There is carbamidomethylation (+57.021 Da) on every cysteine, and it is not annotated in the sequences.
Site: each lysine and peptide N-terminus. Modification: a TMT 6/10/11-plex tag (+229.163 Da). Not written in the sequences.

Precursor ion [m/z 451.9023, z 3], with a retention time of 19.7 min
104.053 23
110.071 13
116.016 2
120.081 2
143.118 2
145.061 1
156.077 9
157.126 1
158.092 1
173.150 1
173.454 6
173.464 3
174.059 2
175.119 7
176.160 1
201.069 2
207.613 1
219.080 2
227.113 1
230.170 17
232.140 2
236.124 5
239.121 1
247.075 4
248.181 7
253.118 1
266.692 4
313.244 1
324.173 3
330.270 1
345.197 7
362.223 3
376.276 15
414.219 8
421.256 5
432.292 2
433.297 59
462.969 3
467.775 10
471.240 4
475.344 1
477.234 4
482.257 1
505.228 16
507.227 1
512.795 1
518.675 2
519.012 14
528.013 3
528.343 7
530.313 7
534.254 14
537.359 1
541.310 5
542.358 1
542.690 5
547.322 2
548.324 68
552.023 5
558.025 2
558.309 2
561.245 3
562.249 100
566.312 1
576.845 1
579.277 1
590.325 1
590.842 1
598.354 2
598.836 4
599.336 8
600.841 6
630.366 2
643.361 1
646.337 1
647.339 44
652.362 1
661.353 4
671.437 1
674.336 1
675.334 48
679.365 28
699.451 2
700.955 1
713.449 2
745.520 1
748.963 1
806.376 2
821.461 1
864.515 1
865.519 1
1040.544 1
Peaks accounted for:
y1: 376.28
y2: 433.30
y3: 548.32
y4: 679.37
b1: 345.20
b2: 505.23
b3: 562.25
b4: 675.33
b5: 806.38
y3-H2O: 530.31
y4-H2O: 661.35
a2: 477.23
a3: 534.25
a4: 647.34
internal MD-CO: 219.08
internal MD: 247.08
Imm-M: 104.05
tag ion: 230.17
Potential peptides: {"DCGIMDGK": 0.99}
Mods: only the fixed ones
Molecular formula: C50[13C]8H98N12[15N]2O18S2
Monoisotopic mass: 1352.6834 Da
Error: +1.2 ppm
Intensity explained: 68%
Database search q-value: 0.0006
From protein: Tubulin polymerization-promoting protein family member 2 (TPPP2, P59282)
Neutral mass: 1352.685 Da
Order not shown by the fragments: none

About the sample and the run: The specimen is from Homo sapiens. The sample: material: sperm from semen; clinical group: normal. The proteins were cleaved with trypsin. The instrument was Orbitrap Fusion, and the fragmentation method was HCD.